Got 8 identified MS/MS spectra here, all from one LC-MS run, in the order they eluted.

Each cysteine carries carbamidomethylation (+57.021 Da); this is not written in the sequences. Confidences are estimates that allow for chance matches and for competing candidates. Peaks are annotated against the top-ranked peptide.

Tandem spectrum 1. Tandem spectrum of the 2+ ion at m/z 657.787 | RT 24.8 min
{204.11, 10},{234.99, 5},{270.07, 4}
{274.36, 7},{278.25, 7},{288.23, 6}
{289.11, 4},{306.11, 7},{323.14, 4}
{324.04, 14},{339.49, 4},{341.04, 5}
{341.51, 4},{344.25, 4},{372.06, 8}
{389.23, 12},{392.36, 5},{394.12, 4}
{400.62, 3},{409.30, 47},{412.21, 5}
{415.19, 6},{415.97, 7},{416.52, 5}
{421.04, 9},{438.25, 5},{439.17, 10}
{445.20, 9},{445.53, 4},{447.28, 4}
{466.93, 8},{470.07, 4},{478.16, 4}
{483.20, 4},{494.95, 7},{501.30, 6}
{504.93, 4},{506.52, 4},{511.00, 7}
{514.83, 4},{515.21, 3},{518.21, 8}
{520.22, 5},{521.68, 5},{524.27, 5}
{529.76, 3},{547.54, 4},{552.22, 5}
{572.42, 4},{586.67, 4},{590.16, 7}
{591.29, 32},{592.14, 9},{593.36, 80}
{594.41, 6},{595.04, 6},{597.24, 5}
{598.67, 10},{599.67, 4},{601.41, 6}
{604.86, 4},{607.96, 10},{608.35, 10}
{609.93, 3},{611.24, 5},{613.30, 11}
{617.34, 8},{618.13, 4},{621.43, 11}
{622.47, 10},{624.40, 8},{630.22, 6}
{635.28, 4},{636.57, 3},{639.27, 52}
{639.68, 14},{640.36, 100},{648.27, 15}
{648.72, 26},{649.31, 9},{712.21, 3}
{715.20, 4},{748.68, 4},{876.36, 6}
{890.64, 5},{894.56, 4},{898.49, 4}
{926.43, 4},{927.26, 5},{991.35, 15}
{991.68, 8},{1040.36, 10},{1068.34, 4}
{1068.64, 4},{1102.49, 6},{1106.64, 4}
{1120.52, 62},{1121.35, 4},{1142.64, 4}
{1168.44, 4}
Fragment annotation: 204.11 [y2], 389.23 [y4], 601.41 [y6], 876.36 [y8], 991.35 [y9], 1120.52 [y10], 324.04 [b3], 439.17 [b4], 926.43 [b8], 1040.36 [b9], 1168.44 [b11], 1102.49 [y10-H2O], 306.11 [b3-H2O], 421.04 [b4-H2O], 648.72 [precursor-H2O^2], 1121.35 [y10 isotope]
Call: GHEDCDLVNAGK
Match probability: 0.99
Lower-ranked matches: none close

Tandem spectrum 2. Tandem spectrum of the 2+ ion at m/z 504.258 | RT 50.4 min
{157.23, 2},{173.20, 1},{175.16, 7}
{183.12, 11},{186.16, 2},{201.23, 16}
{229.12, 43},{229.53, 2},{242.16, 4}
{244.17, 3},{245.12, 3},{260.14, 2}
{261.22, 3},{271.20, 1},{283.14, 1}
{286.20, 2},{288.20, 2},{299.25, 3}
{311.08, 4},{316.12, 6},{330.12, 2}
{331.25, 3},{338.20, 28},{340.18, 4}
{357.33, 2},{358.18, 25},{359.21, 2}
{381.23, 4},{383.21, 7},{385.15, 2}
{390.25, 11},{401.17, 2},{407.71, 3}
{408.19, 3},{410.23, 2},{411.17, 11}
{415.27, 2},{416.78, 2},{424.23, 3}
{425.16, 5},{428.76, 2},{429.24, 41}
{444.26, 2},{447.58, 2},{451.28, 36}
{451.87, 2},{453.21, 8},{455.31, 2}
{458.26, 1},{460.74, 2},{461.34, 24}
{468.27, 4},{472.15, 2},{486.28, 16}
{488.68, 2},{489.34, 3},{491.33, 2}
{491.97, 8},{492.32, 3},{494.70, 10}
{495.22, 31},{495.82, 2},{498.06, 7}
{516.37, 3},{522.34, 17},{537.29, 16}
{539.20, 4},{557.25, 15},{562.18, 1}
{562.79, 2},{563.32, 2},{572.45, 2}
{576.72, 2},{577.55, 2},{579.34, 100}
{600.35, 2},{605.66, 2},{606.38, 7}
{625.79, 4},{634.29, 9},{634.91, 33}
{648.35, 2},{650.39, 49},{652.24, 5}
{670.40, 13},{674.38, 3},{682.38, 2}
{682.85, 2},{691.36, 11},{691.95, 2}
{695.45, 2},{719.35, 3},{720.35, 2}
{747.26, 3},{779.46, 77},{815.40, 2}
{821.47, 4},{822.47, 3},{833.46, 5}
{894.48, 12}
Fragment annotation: 175.16 [y1], 338.20 [y2], 451.28 [y3], 522.34 [y4], 579.34 [y5], 650.39 [y6], 779.46 [y7], 390.25 [y7^2], 894.48 [y8], 229.12 [b2], 358.18 [b3], 429.24 [b4], 486.28 [b5], 557.25 [b6], 670.40 [b7], 833.46 [b8], 340.18 [b3-H2O], 411.17 [b4-H2O], 468.27 [b5-H2O], 539.20 [b6-H2O], 201.23 [a2], 330.12 [a3], 495.22 [precursor-H2O^2], 359.21 [b3 isotope]
Call: LDEAGALYR
Match probability: 0.99
Lower-ranked matches: none close

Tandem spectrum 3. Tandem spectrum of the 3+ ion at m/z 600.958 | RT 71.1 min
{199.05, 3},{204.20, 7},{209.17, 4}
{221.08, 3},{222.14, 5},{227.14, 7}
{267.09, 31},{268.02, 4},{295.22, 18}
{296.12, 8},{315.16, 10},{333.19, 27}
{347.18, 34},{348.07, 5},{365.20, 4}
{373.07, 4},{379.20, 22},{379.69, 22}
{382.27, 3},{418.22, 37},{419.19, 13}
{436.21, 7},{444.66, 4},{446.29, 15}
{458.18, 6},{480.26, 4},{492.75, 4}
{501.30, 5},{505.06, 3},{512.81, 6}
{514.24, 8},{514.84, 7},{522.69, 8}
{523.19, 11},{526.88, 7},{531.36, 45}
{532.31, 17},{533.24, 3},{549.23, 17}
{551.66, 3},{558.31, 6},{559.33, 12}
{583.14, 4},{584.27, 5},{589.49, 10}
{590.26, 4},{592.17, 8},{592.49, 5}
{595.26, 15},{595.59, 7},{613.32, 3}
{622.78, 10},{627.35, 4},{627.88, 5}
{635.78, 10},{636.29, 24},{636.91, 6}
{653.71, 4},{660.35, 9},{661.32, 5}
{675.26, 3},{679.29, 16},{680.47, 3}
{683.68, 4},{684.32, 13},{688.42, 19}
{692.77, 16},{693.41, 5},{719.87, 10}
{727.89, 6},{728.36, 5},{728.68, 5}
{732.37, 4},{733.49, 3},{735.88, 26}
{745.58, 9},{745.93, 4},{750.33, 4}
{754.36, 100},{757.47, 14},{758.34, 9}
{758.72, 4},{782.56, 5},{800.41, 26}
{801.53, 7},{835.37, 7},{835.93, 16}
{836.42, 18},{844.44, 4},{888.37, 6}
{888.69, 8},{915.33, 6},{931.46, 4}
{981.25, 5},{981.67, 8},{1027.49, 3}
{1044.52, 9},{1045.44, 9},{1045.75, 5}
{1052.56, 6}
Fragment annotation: 347.18 [y3], 418.22 [y4], 531.36 [y5], 660.35 [y6], 757.47 [y7], 754.36 [y14^2], 295.22 [b2], 382.27 [b3], 1044.52 [b9], 523.19 [b9^2], 636.29 [b11^2], 692.77 [b12^2], 727.89 [b13^2], 267.09 [a2], 595.26 [precursor-H2O^3], 419.19 [y4 isotope], 532.31 [y5 isotope], 661.32 [y6 isotope], 758.34 [y7 isotope]
Call: MYSLLHANNPELAGDR
Match probability: 0.99
Lower-ranked matches: none close

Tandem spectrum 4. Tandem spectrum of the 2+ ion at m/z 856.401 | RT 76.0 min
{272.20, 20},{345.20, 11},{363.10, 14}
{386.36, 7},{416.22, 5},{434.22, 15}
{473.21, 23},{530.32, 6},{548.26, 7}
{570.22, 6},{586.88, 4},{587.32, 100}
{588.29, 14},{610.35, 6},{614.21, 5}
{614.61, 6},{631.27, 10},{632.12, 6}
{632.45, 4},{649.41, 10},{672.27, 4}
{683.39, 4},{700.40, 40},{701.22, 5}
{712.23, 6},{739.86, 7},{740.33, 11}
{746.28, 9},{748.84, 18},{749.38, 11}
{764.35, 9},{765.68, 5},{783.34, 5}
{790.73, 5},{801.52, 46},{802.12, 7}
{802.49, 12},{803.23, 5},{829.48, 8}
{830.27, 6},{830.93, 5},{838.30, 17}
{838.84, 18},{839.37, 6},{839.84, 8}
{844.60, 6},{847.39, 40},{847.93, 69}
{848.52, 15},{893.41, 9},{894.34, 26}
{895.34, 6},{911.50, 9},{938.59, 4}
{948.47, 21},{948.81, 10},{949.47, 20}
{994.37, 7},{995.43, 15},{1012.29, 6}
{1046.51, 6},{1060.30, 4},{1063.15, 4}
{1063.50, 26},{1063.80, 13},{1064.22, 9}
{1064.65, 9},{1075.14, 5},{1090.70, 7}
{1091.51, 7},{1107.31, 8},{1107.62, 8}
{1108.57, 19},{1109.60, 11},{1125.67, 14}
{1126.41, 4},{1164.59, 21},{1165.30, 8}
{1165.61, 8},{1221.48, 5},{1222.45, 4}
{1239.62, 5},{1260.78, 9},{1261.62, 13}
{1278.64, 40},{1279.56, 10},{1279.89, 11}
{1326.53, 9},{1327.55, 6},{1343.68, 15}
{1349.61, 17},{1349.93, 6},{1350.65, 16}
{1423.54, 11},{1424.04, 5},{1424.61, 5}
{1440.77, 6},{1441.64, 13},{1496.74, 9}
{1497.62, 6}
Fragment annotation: 272.20 [y2], 386.36 [y3], 473.21 [y4], 587.32 [y5], 700.40 [y6], 801.52 [y7], 948.47 [y8], 1063.50 [y9], 1164.59 [y10], 1278.64 [y11], 1349.61 [y12], 1496.74 [y13], 748.84 [y13^2], 363.10 [b3], 434.22 [b4], 548.26 [b5], 649.41 [b6], 764.35 [b7], 911.50 [b8], 1125.67 [b10], 1239.62 [b11], 1326.53 [b12], 1440.77 [b13], 570.22 [y5-NH3], 683.39 [y6-NH3], 783.34 [y7-H2O], 1046.51 [y9-NH3], 1261.62 [y11-NH3], 345.20 [b3-H2O], 416.22 [b4-H2O], 530.32 [b5-H2O], 631.27 [b6-H2O], 746.28 [b7-H2O], 893.41 [b8-H2O], 894.34 [b8-NH3], 994.37 [b9-H2O], 995.43 [b9-NH3], 1107.62 [b10-H2O], 1108.57 [b10-NH3], 1221.48 [b11-H2O], 1423.54 [b13-NH3], 847.39 [precursor-H2O^2], 588.29 [y5 isotope], 701.22 [y6 isotope], 895.34 [b8-NH3 isotope], 1109.60 [b10-NH3 isotope], 1222.45 [b11-H2O isotope], 1279.56 [y11 isotope], 1327.55 [b12 isotope], 1497.62 [y13 isotope]
Call: NTFANTDFTINSNPR
Match probability: 0.99
Lower-ranked matches: none close

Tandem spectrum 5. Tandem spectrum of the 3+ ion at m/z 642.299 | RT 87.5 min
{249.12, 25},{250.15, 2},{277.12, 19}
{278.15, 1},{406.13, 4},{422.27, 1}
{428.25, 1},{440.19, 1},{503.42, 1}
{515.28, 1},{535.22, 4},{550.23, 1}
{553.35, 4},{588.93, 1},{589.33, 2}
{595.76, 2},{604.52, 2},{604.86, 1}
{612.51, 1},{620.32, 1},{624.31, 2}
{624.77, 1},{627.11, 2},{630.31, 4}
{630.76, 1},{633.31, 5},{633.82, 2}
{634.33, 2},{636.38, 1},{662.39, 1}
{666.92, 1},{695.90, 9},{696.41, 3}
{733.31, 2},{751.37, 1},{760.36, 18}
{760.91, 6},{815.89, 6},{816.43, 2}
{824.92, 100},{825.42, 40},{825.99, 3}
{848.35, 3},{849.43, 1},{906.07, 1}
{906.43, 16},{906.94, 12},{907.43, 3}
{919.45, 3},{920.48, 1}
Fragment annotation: 848.35 [y8], 919.45 [y9], 695.90 [y14^2], 760.36 [y15^2], 824.92 [y16^2], 906.43 [y17^2], 277.12 [b2], 406.13 [b3], 535.22 [b4], 815.89 [y16-H2O^2], 249.12 [a2], 849.43 [y8 isotope], 920.48 [y9 isotope]
Call: IYEEVDSAVADAFSSHGK
Match probability: 0.99
Lower-ranked matches: none close

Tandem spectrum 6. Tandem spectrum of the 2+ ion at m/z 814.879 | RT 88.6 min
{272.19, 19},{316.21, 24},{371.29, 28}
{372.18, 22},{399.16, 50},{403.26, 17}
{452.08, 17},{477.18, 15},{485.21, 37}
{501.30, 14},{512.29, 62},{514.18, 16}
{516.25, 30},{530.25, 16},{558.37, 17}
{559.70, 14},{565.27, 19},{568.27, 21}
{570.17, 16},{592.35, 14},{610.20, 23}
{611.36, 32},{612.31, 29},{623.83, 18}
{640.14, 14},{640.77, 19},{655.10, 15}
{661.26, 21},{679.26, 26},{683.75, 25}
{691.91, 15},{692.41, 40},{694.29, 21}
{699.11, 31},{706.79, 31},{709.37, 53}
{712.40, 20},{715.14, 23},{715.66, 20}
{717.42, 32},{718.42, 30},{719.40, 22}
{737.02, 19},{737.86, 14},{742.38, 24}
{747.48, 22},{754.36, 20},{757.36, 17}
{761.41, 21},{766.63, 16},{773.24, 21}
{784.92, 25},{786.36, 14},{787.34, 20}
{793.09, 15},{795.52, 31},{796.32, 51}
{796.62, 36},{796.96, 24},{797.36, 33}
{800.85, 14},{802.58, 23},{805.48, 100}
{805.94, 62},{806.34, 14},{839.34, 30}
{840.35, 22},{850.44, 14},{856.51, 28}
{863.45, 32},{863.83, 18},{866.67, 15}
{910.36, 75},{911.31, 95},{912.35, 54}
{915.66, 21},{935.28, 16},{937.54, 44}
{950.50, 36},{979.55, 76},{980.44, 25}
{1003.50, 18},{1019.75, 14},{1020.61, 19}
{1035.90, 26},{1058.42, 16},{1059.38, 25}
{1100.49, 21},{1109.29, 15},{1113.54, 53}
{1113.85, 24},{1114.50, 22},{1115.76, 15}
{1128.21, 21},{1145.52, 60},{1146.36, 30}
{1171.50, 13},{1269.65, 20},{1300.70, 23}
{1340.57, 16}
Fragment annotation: 477.18 [y4], 592.35 [y5], 863.45 [y8], 950.50 [y9], 1113.54 [y10], 706.79 [y12^2], 403.26 [b3], 516.25 [b4], 679.26 [b5], 661.26 [b5-H2O], 805.94 [precursor-H2O^2]
Call: SEWIYSGTLDCAVK
Match probability: 0.90
Lower-ranked matches: none close

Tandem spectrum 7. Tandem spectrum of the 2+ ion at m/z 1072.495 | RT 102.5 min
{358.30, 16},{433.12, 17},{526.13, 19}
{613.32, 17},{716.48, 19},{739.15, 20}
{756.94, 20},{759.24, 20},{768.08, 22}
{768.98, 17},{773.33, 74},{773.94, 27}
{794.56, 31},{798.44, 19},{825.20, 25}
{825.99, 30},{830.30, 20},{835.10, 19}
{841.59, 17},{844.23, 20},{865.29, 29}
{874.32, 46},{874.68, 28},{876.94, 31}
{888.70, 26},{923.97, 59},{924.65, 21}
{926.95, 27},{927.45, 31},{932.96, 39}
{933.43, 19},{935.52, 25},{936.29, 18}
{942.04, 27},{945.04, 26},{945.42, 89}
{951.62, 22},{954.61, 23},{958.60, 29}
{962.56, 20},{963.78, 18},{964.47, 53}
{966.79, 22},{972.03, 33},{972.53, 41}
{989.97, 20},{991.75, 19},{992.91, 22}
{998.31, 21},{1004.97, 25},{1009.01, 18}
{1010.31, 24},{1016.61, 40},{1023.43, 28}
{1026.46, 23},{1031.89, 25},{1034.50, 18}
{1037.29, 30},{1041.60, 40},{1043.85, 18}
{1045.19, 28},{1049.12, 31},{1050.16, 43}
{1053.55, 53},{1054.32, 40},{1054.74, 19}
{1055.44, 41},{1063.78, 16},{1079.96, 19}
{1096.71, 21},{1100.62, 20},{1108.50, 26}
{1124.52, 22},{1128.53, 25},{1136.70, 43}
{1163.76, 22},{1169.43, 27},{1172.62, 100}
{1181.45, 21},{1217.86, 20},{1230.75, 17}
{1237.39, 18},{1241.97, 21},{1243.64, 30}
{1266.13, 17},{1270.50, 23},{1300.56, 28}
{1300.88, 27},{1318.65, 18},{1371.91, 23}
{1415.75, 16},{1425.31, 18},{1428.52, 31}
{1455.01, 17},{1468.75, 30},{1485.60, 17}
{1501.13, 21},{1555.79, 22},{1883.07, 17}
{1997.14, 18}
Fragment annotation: 716.48 [y7], 773.33 [y8], 874.32 [y9], 945.42 [y10], 1016.61 [y11], 1172.62 [y13], 1243.64 [y14], 1300.56 [y15], 1415.75 [y16], 844.23 [b7], 972.53 [b9], 1128.53 [b11], 1270.50 [b13], 1428.52 [b15], 1053.55 [b10-H2O], 1181.45 [b12-H2O], 1063.78 [precursor-H2O^2]
Call: GFFETFDGAVGAATGPENATGK
Match probability: 0.90
Lower-ranked matches: none close

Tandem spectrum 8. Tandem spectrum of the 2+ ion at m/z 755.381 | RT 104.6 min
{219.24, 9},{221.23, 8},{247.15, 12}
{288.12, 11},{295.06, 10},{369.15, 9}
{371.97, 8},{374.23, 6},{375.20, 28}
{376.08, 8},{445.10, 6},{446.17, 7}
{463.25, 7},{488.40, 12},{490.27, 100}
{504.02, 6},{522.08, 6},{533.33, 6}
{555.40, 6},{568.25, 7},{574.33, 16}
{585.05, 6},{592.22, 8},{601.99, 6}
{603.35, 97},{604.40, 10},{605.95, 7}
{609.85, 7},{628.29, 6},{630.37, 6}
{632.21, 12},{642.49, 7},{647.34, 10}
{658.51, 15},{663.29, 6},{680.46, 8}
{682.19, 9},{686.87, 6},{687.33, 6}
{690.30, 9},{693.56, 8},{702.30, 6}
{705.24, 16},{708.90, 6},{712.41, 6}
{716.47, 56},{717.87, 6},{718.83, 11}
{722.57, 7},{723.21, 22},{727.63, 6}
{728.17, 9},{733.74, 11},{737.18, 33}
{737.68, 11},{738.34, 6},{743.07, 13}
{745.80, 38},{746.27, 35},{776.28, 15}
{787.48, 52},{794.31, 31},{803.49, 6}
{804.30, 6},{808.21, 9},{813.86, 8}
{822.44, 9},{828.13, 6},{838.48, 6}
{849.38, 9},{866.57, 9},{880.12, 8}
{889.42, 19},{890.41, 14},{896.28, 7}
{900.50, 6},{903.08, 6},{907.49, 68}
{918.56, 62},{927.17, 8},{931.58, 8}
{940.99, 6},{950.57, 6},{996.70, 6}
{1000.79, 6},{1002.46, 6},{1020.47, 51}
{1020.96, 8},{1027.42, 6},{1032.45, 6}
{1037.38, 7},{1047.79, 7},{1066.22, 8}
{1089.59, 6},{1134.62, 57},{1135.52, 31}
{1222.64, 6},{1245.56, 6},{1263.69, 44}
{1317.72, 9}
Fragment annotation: 288.12 [y2], 375.20 [y3], 490.27 [y4], 603.35 [y5], 716.47 [y6], 787.48 [y7], 918.56 [y8], 1134.62 [y10], 1263.69 [y11], 682.19 [y12^2], 247.15 [b2], 463.25 [b4], 592.22 [b5], 723.21 [b6], 794.31 [b7], 907.49 [b8], 1020.47 [b9], 1222.64 [b11], 900.50 [y8-H2O], 1245.56 [y11-H2O], 574.33 [b5-H2O], 705.24 [b6-H2O], 776.28 [b7-H2O], 889.42 [b8-H2O], 1002.46 [b9-H2O], 1317.72 [b12-H2O], 219.24 [a2], 746.27 [precursor-H2O^2], 604.40 [y5 isotope], 890.41 [b8-H2O isotope]
Call: FVESEMALIDSIR
Match probability: 0.99
Lower-ranked matches: none close

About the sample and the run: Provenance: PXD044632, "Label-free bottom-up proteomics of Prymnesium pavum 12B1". The sample comes from Prymnesium parvum. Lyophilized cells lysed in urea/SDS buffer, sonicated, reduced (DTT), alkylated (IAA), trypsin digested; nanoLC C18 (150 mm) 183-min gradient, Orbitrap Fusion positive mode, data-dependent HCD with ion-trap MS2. Conditions of this sample: strain: 12B1; material: lyophilized cell pellet; extract: tryptic peptides (urea/SDS lysate). Enzyme: trypsin. Fragment spectra were generated by CID and measured on Orbitrap Fusion. Low-resolution MS/MS; allow 0.5 m/z on fragment masses.